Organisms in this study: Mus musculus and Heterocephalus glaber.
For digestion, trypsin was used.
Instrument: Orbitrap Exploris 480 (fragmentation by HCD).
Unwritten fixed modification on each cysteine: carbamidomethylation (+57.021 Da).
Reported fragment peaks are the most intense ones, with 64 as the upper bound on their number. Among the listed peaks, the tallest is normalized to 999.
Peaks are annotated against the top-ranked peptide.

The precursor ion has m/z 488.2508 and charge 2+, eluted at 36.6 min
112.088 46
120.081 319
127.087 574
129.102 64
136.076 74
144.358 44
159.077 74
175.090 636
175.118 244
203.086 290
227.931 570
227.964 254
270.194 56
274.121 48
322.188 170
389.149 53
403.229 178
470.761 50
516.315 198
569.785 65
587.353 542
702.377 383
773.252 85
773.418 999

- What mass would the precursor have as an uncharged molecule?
  974.487 Da. Working: subtract the proton mass 1.00728 from the m/z, then multiply by 2.

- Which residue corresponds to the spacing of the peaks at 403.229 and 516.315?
  The separation is 113.086, consistent with leucine or isoleucine (L/I) at residue mass 113.084.

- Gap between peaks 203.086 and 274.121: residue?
  A difference of 71.035 is observed; it matches alanine (A), residue mass 71.037.

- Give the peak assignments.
  175.118: y1 +R
403.229: y3 +LD
516.315: y4 +L
587.353: y5 +A
702.377: y6 +D
773.418: y7 +A
203.086: b2 +AM
274.121: b3 +A
389.149: b4 +D
175.090: a2
112.088: imm R-NH3

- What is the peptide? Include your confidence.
    AMADALLDR | confident